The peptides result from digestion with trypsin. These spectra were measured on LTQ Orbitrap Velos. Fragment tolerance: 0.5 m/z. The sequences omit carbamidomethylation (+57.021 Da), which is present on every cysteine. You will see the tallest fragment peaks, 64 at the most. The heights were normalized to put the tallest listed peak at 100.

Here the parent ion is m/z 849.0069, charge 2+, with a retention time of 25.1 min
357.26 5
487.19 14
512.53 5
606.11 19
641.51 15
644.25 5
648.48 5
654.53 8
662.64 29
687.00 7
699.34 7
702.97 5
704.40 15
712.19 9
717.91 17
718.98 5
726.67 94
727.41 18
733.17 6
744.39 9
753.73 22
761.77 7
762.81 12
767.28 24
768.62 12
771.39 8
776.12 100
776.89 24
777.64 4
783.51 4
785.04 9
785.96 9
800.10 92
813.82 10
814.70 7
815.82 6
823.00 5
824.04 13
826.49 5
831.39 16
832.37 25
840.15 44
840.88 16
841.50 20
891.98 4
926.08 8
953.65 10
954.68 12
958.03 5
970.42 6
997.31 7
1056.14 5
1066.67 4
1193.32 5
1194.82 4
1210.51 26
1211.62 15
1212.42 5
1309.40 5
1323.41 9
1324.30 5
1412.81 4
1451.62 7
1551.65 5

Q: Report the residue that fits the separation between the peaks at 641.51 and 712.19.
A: That is a gap of 70.68, so it matches alanine (A) (residue mass 71.04).

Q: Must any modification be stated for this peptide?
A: None.

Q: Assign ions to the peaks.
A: 487.19 y4+; 641.51 b5+; 712.19 b6+; 726.67 b12++; 727.41 y6-NH3+; 744.39 y6+; 771.39 y13++; 776.12 b13++; 840.15 p-H2O++; 953.65 b8+; 1210.51 b10+; 1211.62 b10+ iso1; 1412.81 y12+; 1451.62 b12+

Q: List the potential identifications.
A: RKKVEAQLQELQVK (secure)

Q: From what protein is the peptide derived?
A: Myosin-9 (MYH9, P35579), residues 1247 to 1260.

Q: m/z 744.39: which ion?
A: Assignment for m/z 744.39: y6+, i.e. the last 6 residues (QELQVK), charge 1+.

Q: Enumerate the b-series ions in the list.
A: b5, b6, b8, b10, b12 and b13.